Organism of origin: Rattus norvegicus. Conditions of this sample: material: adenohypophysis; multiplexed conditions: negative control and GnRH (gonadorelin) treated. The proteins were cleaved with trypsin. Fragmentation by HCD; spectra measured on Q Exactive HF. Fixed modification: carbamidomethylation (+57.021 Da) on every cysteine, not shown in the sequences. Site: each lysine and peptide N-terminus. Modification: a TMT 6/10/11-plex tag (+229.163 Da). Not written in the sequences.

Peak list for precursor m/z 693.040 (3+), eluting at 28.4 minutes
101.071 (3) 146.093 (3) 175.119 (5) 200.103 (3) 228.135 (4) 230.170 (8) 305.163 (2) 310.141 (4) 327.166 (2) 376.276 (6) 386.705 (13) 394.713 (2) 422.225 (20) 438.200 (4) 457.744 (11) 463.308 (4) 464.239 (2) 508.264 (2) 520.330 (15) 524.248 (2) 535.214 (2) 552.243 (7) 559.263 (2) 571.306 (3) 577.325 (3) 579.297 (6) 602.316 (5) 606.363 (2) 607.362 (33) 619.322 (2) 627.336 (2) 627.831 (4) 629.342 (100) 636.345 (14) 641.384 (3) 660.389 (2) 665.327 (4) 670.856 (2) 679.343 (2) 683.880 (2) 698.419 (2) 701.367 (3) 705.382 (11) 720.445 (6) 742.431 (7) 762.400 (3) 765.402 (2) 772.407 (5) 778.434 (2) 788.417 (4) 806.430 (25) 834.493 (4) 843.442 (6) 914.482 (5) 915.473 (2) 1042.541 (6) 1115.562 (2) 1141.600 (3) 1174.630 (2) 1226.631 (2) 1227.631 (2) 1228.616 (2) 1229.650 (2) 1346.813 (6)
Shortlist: {"SM[+15.9949]LQTPPDQNLSGSK": "99%"}
Formula: C82[13C]8H151N21[15N]2O30S | Intensity explained: 42% | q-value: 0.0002 | Taxon: Rattus norvegicus | Neutral mass: 2076.098 Da | Order not shown by the fragments: S1-M2, P7-D8
Explained peaks: [(101.071, "imm(Q)"), (230.170, "cleaved tag"), (310.141, "int(PPD)"), (327.166, "int(QTP)"), (376.276, "y1"), (438.200, "int(PPDQ)"), (463.308, "y2"), (464.239, "b2"), (520.330, "y3"), (552.243, "int(PPDQN)"), (577.325, "b3"), (607.362, "y4"), (627.336, "y10-H2O 2+"), (627.831, "y10-NH3 2+"), (636.345, "y10 2+"), (641.384, "b4-CH4SO"), (665.327, "int(PPDQNL)"), (705.382, "b4"), (720.445, "y5"), (742.431, "b5-CH4SO"), (778.434, "a5"), (788.417, "b5-H2O"), (806.430, "b5"), (834.493, "y6"), (1115.562, "b8"), (1174.630, "y9")]